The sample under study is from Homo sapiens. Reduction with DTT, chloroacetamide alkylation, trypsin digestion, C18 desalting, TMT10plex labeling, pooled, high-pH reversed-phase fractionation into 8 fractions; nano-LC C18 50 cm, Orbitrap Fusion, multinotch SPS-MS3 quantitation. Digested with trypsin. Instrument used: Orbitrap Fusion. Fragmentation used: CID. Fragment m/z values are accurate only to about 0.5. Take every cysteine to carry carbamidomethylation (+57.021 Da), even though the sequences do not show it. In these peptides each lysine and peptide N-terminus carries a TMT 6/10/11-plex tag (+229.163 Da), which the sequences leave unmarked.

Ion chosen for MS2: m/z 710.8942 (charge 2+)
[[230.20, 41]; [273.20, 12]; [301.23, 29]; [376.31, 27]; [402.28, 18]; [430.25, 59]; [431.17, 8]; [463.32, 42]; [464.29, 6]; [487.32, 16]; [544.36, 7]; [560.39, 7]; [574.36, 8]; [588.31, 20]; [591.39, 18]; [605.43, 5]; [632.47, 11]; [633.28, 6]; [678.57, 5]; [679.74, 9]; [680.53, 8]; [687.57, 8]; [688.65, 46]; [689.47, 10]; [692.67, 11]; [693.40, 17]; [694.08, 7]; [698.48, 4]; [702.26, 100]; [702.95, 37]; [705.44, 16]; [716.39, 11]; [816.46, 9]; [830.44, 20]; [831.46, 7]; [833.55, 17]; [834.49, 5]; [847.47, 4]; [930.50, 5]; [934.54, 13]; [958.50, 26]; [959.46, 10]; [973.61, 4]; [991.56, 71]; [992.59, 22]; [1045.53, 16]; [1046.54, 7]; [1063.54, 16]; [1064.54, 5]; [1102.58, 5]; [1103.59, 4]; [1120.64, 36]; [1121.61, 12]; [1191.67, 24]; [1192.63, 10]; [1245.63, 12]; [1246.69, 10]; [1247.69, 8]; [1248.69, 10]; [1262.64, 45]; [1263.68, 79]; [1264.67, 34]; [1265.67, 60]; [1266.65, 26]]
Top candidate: AEGTQNQSK, 99%
PTMs: only the fixed ones
Molecular formula: C53[13C]8H103N15[15N]2O21
Monoisotopic mass: 1419.7724 Da
Intensity explained: 54%
Organism: Homo sapiens
Measured neutral mass: 1419.774 Da
Peak labels:
mz,ion
273.20,a1
301.23,b1
376.31,y1
402.28,a2
430.25,b2
431.17,b2 M+1
463.32,y2
464.29,y2 M+1
487.32,b3
560.39,a4
574.36,y3-NH3
588.31,b4
591.39,y3
698.48,b5-H2O
702.26,precursor-H2O++
705.44,y4
716.39,b5
816.46,y5-NH3
830.44,b6
831.46,b6 M+1
833.55,y5
834.49,y5 M+1
930.50,a7
934.54,y6
958.50,b7
959.46,b7 M+1
973.61,y7-H2O
991.56,y7
992.59,y7 M+1
1045.53,b8
1046.54,b8 M+1
1102.58,y8-H2O
1120.64,y8
1121.61,y8 M+1